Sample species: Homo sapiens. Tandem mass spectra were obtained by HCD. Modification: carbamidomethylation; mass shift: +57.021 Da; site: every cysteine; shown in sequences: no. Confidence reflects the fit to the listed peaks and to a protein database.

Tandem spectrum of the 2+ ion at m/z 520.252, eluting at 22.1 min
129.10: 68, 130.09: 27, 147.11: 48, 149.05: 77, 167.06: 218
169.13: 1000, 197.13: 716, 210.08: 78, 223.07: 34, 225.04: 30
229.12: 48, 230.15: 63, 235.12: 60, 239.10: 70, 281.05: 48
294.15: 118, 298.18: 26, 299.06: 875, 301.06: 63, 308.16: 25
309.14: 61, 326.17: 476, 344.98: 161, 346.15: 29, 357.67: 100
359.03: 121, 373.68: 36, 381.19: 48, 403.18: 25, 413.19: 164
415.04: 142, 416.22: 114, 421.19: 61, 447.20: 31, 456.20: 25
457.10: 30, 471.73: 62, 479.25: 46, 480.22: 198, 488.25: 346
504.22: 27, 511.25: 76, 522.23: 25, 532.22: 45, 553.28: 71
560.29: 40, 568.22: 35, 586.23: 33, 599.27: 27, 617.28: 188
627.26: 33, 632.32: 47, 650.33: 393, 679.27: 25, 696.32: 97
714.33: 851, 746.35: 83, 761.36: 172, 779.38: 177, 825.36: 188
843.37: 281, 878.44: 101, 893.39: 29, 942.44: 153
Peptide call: PVEPHGEM[Oxidation]K, probability 0.99
PTMs: oxidation on M8
Chemical formula: C44H70N12O15S
Calculated monoisotopic mass: 1038.4804 Da
Share of listed intensity explained: 72%
Cleavages seen: 7 of 8
Protein: Transcription intermediary factor 1-beta (TRIM28, Q13263)
Location: 382-390
Organism: Homo sapiens
Fragment matches: 147.11 y1 | 294.15 y2 | 480.22 y4 | 617.28 y5 | 309.14 y5(2+) | 714.33 y6 | 357.67 y6(2+) | 843.37 y7 | 942.44 y8 | 471.73 y8(2+) | 197.13 b2 | 326.17 b3 | 560.29 b5 | 746.35 b7 | 373.68 b7(2+) | 893.39 b8 | 447.20 b8(2+) | 129.10 y1-18 | 130.09 y1-17 | 230.15 y2-64 | 416.22 y4-64 | 553.28 y5-64 | 599.27 y5-18 | 650.33 y6-64 | 696.32 y6-18 | 779.38 y7-64 | 825.36 y7-18 | 413.19 y7-18(2+) | 878.44 y8-64 | 308.16 b3-18 | 169.13 a2 | 298.18 a3 | 488.25 prec-64(2+) | 511.25 prec-18(2+) | 229.12 int VE | 235.12 int PH | 421.19 int EPHG | 568.22 int PHGEM[Oxidation]